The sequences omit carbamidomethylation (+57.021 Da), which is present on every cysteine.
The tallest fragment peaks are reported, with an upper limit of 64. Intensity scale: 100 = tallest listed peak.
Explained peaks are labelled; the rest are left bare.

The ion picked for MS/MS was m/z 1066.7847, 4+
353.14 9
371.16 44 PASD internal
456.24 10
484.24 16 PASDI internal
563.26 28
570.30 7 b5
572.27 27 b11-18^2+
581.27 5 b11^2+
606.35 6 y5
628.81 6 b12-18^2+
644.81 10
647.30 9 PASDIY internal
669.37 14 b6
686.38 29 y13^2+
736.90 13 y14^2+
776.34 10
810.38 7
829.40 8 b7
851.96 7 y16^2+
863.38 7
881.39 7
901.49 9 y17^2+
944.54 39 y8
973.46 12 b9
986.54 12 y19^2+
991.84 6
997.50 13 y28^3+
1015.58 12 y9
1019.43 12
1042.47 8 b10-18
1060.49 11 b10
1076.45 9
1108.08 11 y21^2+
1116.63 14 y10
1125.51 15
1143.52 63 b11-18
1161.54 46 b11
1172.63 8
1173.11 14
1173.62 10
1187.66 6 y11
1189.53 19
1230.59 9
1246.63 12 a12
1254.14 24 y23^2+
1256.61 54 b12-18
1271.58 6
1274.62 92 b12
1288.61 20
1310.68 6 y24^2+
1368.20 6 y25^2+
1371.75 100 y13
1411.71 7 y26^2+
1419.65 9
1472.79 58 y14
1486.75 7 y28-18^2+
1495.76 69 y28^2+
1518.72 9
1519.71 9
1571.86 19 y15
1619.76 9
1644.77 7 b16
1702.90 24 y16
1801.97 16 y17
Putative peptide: YVIGHVCSGSTIPASDIYENEGIVMVTPSATAPQLTETKK 50% / YVIGHVCSGSTLPASDIYENEGIVMVTPSATAPQLTETKK 50%
I/L variants: identical fragment masses.
Precursor neutral mass: 4263.110 Da

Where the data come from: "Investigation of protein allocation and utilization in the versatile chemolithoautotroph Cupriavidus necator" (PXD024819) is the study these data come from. Sample origin: Cupriavidus necator H16. Enzymatic digestion was performed using trypsin. Fragmentation by HCD; spectra measured on Q Exactive HF.